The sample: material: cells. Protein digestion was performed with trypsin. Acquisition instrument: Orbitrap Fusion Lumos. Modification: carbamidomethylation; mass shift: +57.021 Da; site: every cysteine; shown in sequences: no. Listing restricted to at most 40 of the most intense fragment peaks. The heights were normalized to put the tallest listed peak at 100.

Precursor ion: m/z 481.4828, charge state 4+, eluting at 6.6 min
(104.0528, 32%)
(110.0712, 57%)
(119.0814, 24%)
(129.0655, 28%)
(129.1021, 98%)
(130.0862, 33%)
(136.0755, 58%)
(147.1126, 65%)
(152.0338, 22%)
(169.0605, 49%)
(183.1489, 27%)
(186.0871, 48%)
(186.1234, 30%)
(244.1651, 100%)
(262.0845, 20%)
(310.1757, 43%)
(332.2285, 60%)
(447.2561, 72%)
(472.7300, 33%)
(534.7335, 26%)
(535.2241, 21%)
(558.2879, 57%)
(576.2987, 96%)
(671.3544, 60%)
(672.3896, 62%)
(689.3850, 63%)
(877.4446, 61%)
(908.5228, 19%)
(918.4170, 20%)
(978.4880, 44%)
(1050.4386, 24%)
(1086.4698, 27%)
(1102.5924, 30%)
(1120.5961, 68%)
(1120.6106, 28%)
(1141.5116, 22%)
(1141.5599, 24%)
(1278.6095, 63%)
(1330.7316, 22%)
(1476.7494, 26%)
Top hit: GQTCVVHYTGMLEDGKK - near certain
Modifications: only the fixed ones | Chemical formula: C81H131N23O27S2 | Theoretical neutral mass: 1921.9026 Da | Precursor mass error: -0.3 ppm | Share of listed intensity explained: 61% | Bond coverage: 11 of 16 | Observed mass: 1921.902 Da | Order not fixed by the main ion series: G1-Q2, T3-C4, G10-M11, G15-K16
Annotated peaks: 104.0528 imm(M), 110.0712 imm(H), 129.1021 y1-H2O, 130.0862 y1-NH3, 136.0755 imm(Y), 147.1126 y1, 169.0605 b2-NH3, 186.0871 b2, 186.1234 internal-GK, 262.0845 internal-TC, 332.2285 y3, 447.2561 y4, 558.2879 y5-H2O, 576.2987 y5, 689.3850 y6, 877.4446 y8, 978.4880 y9, 1086.4698 b10-NH3, 1141.5599 y10, 1278.6095 y11, 1476.7494 y13